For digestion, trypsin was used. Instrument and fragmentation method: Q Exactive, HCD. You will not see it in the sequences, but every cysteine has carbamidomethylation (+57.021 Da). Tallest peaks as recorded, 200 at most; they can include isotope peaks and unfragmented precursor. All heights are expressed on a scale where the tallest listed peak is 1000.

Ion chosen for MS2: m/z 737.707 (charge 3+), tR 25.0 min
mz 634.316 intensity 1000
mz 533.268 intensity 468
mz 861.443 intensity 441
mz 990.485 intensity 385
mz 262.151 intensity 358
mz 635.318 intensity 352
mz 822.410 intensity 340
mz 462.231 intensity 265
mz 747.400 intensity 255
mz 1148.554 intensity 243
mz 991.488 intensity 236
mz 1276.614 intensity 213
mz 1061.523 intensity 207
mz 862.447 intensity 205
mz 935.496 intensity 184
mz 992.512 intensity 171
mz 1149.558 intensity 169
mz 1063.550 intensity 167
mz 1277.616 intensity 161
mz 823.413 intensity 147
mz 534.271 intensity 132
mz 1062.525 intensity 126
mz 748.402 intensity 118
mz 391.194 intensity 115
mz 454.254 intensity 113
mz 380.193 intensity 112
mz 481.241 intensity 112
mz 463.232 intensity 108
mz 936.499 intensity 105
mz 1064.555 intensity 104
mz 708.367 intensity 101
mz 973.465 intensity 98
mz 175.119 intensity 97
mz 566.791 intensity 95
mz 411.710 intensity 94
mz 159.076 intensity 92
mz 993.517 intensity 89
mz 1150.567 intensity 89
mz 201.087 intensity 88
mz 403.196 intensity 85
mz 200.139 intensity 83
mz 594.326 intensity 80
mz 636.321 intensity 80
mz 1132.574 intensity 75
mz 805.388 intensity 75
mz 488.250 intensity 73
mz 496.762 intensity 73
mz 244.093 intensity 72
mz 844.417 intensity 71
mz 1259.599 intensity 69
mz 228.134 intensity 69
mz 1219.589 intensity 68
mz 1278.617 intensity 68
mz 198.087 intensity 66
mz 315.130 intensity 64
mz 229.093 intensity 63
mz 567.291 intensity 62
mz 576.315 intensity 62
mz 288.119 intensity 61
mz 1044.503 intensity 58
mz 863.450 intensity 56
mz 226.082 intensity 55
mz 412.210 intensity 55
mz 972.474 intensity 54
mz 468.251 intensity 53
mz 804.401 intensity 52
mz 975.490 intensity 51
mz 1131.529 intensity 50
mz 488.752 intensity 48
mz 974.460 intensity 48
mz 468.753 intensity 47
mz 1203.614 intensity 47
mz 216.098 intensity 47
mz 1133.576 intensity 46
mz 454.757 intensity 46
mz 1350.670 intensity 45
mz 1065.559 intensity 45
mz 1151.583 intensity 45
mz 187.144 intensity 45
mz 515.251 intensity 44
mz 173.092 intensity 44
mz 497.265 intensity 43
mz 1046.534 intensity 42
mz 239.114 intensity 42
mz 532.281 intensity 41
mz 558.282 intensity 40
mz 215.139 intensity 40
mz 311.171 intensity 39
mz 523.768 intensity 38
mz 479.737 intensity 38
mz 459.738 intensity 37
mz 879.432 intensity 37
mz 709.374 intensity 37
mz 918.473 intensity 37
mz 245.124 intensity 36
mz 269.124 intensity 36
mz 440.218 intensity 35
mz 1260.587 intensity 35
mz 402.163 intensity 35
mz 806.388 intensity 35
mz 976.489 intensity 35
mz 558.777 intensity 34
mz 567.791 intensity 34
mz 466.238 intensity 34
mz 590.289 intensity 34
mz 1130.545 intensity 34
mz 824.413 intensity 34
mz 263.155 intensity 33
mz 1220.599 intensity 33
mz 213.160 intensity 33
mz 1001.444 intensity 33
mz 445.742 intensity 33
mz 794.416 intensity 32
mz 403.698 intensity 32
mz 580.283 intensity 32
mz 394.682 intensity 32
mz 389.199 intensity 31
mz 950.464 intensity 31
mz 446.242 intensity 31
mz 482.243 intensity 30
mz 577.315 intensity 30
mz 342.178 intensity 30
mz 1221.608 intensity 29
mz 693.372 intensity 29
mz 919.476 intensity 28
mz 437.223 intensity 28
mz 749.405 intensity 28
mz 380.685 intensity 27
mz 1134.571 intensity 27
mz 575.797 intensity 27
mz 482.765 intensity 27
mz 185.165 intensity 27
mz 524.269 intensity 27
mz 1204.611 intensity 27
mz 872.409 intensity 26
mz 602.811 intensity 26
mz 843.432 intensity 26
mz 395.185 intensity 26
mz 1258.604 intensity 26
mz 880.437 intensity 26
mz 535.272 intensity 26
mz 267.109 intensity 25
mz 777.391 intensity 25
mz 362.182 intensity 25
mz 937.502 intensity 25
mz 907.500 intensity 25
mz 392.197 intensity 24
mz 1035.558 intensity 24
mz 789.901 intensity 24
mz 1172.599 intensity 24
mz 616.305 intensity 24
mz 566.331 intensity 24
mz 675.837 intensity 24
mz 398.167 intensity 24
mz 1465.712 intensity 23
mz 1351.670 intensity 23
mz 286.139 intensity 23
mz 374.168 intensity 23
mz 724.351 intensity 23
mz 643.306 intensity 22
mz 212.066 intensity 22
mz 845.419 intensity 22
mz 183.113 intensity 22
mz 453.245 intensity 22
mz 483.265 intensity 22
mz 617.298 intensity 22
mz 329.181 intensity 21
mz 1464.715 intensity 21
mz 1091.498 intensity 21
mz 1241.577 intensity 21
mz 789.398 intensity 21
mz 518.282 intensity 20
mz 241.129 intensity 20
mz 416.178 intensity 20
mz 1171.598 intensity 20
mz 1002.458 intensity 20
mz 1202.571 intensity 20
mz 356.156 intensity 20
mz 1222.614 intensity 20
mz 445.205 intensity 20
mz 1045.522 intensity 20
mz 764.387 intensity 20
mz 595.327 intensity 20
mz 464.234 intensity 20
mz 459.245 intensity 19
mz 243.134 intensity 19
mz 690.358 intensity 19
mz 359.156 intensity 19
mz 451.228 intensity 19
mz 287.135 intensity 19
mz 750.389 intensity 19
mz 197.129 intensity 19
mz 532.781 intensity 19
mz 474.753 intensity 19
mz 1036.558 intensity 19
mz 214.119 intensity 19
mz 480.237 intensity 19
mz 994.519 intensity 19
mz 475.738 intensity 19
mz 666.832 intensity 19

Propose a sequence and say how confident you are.
#1 LEHTINNLGASAENLTAAESR, 0.99

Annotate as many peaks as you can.
634.32 y6
533.27 y5
861.44 y8
990.49 y9
262.15 y2
635.32 y6 13C
822.41 b7
462.23 y4
747.40 y7
1148.55 y11
991.49 y9 13C
1276.61 y13
1061.52 y10
862.45 y8 13C
935.50 b8
992.51 b9
1149.56 y11 13C
1063.55 b10
1277.62 y13 13C
823.41 b7 13C
534.27 y5 13C
1062.53 y10 13C
748.40 y7 13C
391.19 y3
380.19 b3
481.24 b4
463.23 y4 13C
936.50 b8 13C
1064.56 b10 13C
708.37 b6
973.47 y9-NH3
175.12 y1
566.79 b11-H2O²⁺
411.71 b7²⁺
159.08 int(AS)
993.52 b9 13C
1150.57 y11 13C2
201.09 int(AE)
403.20 b7-NH3²⁺
200.14 int(IN-CO)
594.33 b5
636.32 y6 13C2
1132.57 b11-H2O
805.39 b7-NH3
488.25 b9-NH3²⁺
496.76 b9²⁺
244.09 int(EN)
844.42 y8-NH3
228.13 int(IN)
1219.59 y12
1278.62 y13 13C2
198.09 int(GAS-H2O)
315.13 int(AEN)
229.09 int(NN)
567.29 b11-H2O²⁺ 13C
576.32 b5-H2O
288.12 int(SAE)
1044.50 y10-NH3
863.45 y8 13C2
226.08 int(EN-H2O)
412.21 b7²⁺ 13C
972.47 y9-H2O
468.25 b8²⁺
804.40 b7-H2O
975.49 b19²⁺
1131.53 y11-NH3
488.75 b9-NH3²⁺ 13C
974.46 y9-NH3 13C
468.75 b8²⁺ 13C
1203.61 b12-H2O
216.10 int(GAS)
1133.58 b11-H2O 13C
1350.67 b13
1065.56 b10 13C2
173.09 int(TA)
497.27 b9²⁺ 13C
1046.53 b10-NH3
239.11 int(HT)
532.28 b10²⁺
215.14 a2
311.17 int(TIN-H2O)
523.77 b10-NH3²⁺
459.74 b8-NH3²⁺
709.37 b6 13C
918.47 b8-NH3
245.12 y2-NH3
402.16 int(SAEN)
806.39 b7-NH3 13C
567.79 b11-H2O²⁺ 13C2
466.24 int(HTIN)
1130.55 y11-H2O
824.41 b7 13C2
263.16 y2 13C
1220.60 y12 13C
794.42 a7
403.70 b7-NH3²⁺ 13C
482.24 b4 13C
577.32 b5-H2O 13C
342.18 int(INN)
1221.61 y12 13C2
919.48 b8-NH3 13C
749.41 y7 13C2
1134.57 b11-H2O 13C2
575.80 b11²⁺
524.27 b10-NH3²⁺ 13C
1204.61 b12-H2O 13C
843.43 y8-H2O
1258.60 y13-H2O
535.27 y5 13C2
267.11 int(EH)
362.18 b3-H2O
937.50 b8 13C2
907.50 a8
392.20 y3 13C
1035.56 a10
789.90 b15²⁺ 13C
616.31 y6-H2O
566.33 a5
675.84 b13²⁺
1465.71 b14 13C
1351.67 b13 13C
374.17 y3-NH3
724.35 b14-NH3²⁺
845.42 y8-NH3 13C
453.25 a4
329.18 int(TIN)
1464.72 b14
789.40 b15²⁺
1202.57 y12-NH3
1222.61 y12 13C3
445.21 y4-NH3
595.33 b5 13C
464.23 y4 13C2
459.25 b8-H2O²⁺
243.13 b2
690.36 b6-H2O
359.16 int(ASAE)
287.14 int(GASA)
532.78 b10²⁺ 13C
1036.56 a10 13C
994.52 b9 13C2
666.83 b13-H2O²⁺

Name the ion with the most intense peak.
The signal at m/z 634.316 is annotated y6: the last 6 residues (TAAESR), charge 1+.